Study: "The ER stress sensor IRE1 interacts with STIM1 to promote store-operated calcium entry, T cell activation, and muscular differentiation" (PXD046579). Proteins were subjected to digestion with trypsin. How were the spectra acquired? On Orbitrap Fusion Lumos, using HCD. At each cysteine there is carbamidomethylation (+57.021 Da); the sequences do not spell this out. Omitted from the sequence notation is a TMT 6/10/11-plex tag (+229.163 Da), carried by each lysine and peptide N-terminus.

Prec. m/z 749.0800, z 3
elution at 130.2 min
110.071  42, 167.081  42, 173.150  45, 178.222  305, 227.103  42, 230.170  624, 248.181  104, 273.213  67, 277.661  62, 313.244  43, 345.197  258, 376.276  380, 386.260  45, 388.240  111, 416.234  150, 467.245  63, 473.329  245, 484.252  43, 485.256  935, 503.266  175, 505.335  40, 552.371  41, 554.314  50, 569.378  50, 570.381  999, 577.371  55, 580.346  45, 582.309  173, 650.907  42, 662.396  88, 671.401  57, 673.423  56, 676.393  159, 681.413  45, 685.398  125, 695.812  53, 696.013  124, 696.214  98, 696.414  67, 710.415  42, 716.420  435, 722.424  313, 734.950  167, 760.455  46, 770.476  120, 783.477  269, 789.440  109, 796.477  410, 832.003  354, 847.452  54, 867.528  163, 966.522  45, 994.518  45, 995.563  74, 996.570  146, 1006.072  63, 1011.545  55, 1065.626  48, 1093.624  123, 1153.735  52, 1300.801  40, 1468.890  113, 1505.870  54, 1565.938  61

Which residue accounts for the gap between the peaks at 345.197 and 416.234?
Subtraction gives 71.037, which matches the residue mass of alanine (A) (71.037).

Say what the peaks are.
376.276: y1 +K, 473.329: y2 +P, 570.381: y3 +P, 796.477: y5 +PE, 1153.735: y6 +K, 577.371: y6++, 1300.801: y7 +F, 650.907: y7++, 1468.890: y9 +PA, 734.950: y9++, 1565.938: y10 +P, 783.477: y10++, 832.003: y11++ +P, 345.197: b1 +D, 416.234: b2 +A, 552.371: y3-H2O, 681.413: y4-H2O, 485.256: b3-H3PO4, 582.309: b4-H3PO4, 847.452: b7-H3PO4, 994.518: b8-H3PO4, 676.393: b9-H3PO4++, 789.440: b11-H3PO4++, 388.240: a2, 716.420: precursor-H3PO4+++, 227.103: int(PE), 505.335: int(FK), 673.423: int(PAFK), 770.476: int(PPAFK), 867.528: int(PPPAFK), 230.170: whole tag

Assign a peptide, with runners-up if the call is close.
DAS(ph)PPPAFKPEPPK, 0.99

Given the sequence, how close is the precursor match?
Calculated m/z 749.0794 implies an error of +0.8 ppm.

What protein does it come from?
Tight junction protein 2 (Tjp2, Q9Z0U1), residues 966 to 979.